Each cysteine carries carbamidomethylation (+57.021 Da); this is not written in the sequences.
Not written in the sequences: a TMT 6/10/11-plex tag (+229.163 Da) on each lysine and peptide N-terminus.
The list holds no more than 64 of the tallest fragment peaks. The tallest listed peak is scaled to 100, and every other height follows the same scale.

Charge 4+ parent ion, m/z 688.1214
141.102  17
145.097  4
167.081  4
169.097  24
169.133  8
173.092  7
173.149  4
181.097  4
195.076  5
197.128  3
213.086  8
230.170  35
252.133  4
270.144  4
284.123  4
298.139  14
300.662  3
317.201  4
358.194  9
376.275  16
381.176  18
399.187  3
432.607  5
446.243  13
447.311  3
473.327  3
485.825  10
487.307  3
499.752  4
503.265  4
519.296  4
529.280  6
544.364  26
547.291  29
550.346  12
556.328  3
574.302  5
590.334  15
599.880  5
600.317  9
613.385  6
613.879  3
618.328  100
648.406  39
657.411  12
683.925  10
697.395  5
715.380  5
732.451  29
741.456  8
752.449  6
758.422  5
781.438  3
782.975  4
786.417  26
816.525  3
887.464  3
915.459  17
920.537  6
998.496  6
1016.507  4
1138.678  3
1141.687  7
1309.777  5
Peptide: SETAPAETATPAPVEKS(+79.97)PAK
Conf.: 99%
PTMs: phosphorylation on S17; Calculated monoisotopic mass: 2748.4555 Da; Bonds covered: 13 of 19; Protein's organism: Homo sapiens; Residues the ladder does not order: A9-T10, P11-A12, P13-S17
Interpreted peaks:
141.102 → internal AP-CO
145.097 → internal TA-CO
169.097 → internal AP
169.133 → internal PV-CO
173.092 → internal TA
197.128 → internal PV
230.170 → tag ion
252.133 → internal TAP-H2O
270.144 → internal TAP
298.139 → internal PAE
317.201 → b1
376.275 → y1
399.187 → internal ETAP
446.243 → b2
447.311 → y2
485.825 → y5-H3PO4^2
487.307 → internal EK
519.296 → a3
529.280 → b3-H2O
544.364 → y3
547.291 → b3
550.346 → y6-H3PO4^2
590.334 → y6-H2O^2
599.880 → y7-H3PO4^2
600.317 → b4-H2O
613.385 → y4-H3PO4
618.328 → b4
648.406 → y8-H3PO4^2
683.925 → y9-H3PO4^2
697.395 → y8^2
715.380 → b5
732.451 → y10-H3PO4^2
758.422 → a6
781.438 → y10^2
782.975 → y11-H3PO4^2
786.417 → b6
887.464 → a7
915.459 → b7
998.496 → b8-H2O
1016.507 → b8

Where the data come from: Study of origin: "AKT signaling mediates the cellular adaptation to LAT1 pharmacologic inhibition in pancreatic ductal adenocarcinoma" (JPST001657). The sample was obtained from Homo sapiens. Digestion was done with trypsin. Which instrument? Q Exactive.